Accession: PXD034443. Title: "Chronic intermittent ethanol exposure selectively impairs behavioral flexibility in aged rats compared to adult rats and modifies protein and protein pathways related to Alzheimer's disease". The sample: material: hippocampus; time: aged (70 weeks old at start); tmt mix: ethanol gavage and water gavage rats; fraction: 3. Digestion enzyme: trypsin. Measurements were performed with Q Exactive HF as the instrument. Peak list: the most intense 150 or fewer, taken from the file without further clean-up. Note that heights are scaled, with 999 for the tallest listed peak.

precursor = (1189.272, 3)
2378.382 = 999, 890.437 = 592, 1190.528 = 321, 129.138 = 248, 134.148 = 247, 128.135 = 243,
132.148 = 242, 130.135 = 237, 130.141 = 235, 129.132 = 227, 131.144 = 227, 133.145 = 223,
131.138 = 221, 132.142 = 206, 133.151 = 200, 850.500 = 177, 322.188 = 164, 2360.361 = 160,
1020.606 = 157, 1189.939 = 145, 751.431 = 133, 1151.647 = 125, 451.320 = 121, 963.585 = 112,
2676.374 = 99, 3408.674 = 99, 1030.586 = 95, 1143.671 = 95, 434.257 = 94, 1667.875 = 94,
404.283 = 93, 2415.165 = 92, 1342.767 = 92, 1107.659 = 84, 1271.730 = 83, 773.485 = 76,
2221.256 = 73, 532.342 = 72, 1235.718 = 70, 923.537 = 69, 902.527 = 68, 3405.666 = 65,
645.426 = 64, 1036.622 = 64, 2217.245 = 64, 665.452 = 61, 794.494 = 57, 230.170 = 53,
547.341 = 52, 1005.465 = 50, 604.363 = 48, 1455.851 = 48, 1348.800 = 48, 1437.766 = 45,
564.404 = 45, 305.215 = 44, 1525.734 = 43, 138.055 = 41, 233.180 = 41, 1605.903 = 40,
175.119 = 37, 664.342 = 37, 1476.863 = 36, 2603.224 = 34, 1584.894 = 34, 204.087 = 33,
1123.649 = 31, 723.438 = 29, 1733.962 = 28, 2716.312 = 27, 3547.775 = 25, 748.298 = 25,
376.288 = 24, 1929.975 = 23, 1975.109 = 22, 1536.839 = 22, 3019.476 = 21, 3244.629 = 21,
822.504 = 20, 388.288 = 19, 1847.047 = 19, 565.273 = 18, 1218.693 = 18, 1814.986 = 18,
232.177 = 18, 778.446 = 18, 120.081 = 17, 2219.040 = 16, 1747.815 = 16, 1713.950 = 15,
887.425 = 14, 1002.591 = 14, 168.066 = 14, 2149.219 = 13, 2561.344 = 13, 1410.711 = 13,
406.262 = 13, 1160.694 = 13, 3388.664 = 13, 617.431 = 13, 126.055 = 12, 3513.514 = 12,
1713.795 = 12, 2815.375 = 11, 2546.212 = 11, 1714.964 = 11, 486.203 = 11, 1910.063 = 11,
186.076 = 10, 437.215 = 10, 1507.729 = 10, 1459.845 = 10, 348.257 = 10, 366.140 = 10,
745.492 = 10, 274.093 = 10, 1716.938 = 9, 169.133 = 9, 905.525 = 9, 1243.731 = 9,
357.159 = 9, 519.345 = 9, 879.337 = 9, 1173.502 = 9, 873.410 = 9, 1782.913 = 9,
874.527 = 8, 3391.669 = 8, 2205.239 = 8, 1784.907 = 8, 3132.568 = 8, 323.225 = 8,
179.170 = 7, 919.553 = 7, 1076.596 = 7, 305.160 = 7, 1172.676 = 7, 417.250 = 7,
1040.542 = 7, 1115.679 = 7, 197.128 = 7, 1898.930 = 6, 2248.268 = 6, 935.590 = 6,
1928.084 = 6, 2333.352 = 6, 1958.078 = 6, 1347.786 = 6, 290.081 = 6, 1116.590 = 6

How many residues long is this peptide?
Peptide length = 25 residues.

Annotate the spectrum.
[(175.119, "y1 +R"), (322.188, "y2 +F"), (437.215, "y3 +D"), (565.273, "y4 +Q"), (664.342, "y5 +V"), (890.437, "y7 +PE"), (1005.465, "y8 +D"), (1437.766, "y9 +K(+304.21)"), (1536.839, "y10 +V"), (1667.875, "y11 +M"), (1782.913, "y12 +D"), (1929.975, "y13 +F"), (2219.040, "y15 +C(+57.02)E"), (2415.165, "y17 +PV"), (2546.212, "y18 +M"), (2603.224, "y19 +G"), (2716.312, "y20 +I"), (2815.375, "y21 +V"), (3019.476, "y23 +GF"), (3132.568, "y24 +I"), (434.257, "b1 +(+304.21)-E"), (547.341, "b2 +I"), (604.363, "b3 +G"), (751.431, "b4 +F"), (850.500, "b5 +V"), (963.585, "b6 +I"), (1020.606, "b7 +G"), (1151.647, "b8 +M"), (1898.930, "b14"), (2561.344, "b17 +MVK(+304.21)"), (2676.374, "b18 +D"), (3244.629, "b23"), (3391.669, "b24 +F"), (305.160, "y2-17"), (873.410, "y7-17"), (1002.591, "b7-18"), (406.262, "a1"), (519.345, "a2"), (723.438, "a4"), (822.504, "a5"), (935.590, "a6"), (1123.649, "a8"), (357.159, "PVC(+57.02) internal"), (417.250, "IGFV internal"), (486.203, "PVC(+57.02)E internal"), (748.298, "PVC(+57.02)EFD internal"), (778.446, "DMVK(+304.21) internal"), (120.081, "imm F"), (305.215, "intact tag"), (128.135, "tag reporter"), (129.132, "tag reporter"), (129.138, "tag reporter"), (130.135, "tag reporter"), (130.141, "tag reporter"), (131.138, "tag reporter"), (131.144, "tag reporter"), (132.142, "tag reporter"), (132.148, "tag reporter"), (133.145, "tag reporter"), (133.151, "tag reporter"), (134.148, "tag reporter")]

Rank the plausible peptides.
1. (+304.21)-EIGFVIGMPVC(+57.02)EFDMVK(+304.21)DPEVQDFR 0.99

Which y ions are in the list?
y1, y2, y3, y4, y5, y7, y8, y9, y10, y11, y12, y13, y15, y17, y18, y19, y20, y21, y23 and y24.

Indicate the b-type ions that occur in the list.
b1, b2, b3, b4, b5, b6, b7, b8, b14, b17, b18, b23 and b24.

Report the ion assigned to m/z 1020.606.
The signal at m/z 1020.606 corresponds to b7, namely the first 7 residues (EIGFVIG), charge 1+.